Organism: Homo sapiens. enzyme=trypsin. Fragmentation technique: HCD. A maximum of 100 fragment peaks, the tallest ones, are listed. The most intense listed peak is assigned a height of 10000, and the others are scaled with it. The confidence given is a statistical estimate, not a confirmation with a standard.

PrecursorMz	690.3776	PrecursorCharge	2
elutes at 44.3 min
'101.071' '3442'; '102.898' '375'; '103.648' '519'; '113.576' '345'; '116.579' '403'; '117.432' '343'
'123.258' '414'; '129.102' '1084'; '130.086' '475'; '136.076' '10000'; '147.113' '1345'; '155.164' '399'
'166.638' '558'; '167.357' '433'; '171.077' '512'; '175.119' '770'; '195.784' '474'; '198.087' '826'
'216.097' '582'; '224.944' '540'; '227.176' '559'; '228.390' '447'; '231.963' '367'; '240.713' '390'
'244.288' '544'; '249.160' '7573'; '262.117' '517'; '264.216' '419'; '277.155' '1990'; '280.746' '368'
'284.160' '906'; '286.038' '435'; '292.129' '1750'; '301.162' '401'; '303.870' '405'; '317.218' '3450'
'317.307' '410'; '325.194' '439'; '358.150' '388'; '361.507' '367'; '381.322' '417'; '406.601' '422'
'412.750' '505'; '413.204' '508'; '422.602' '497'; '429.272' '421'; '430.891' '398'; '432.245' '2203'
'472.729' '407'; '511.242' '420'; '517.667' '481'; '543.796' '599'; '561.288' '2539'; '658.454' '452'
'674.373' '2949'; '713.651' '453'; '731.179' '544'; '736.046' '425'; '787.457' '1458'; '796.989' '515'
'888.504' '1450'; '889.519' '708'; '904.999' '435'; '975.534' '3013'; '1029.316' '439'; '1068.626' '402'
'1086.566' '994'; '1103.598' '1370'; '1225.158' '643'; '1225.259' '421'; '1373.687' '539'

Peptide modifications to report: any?
Yes. The peptide carries the following: deamidation on Q8.

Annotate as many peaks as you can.
147.113  y1+ +K
317.218  y3+ +GL
432.245  y4+ +D
561.288  y5+ +Q[Deamidated]
674.373  y6+ +L
787.457  y7+ +L
888.504  y8+ +T
975.534  y9+ +S
1103.598  y10+ +Q
277.155  b2+ +LY
129.102  y1-H2O+
130.086  y1-NH3+
1086.566  y10-NH3+
249.160  a2+
198.087  int QS-H2O
216.097  int QS
227.176  int LL
292.129  int YQ
101.071  Q immonium
136.076  Y immonium

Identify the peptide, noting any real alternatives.
LYQSTLLQ[Deamidated]DGLK 99%

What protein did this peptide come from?
Kelch-like protein 41 (KLHL41, O60662), residues 13 to 24.

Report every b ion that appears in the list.
b2.